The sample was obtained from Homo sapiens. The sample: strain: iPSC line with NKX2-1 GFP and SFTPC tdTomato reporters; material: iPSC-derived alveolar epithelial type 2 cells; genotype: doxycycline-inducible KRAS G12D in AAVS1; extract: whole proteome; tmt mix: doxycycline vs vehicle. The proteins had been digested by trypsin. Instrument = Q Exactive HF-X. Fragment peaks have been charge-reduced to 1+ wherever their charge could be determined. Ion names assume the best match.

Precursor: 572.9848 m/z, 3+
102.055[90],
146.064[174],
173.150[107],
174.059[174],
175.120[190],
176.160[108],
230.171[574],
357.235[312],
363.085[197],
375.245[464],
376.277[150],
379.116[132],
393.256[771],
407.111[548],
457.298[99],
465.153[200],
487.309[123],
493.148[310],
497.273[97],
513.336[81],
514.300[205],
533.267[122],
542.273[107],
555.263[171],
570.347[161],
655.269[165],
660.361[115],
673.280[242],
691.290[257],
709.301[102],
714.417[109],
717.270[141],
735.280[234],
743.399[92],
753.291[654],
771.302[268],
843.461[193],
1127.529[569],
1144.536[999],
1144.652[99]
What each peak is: 102.06 -> immonium E, 146.06 -> a1+, 174.06 -> b1+, 175.12 -> y1+, 230.17 -> whole tag, 497.27 -> y4-NH3+, 514.30 -> y4+, 660.36 -> b3+, 714.42 -> y6+, 743.40 -> b4-H2O+, 843.46 -> y7+
Assignment: [Acetyl]-MEK[TMT6plex]TLETVPLER
Match confidence: 90%
Other possibilities: n/a
Mods: acetylation on the N-terminus and a TMT 6/10/11-plex tag on K3
Monoisotopic mass: 1715.9331 Da
Intensity explained: 20%
Backbone bonds with an ion: 6 of 11
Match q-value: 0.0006
Neutral mass: 1715.933 Da
Order not shown by the fragments: E2-K3, T4-L5, T7-V8, P9-E11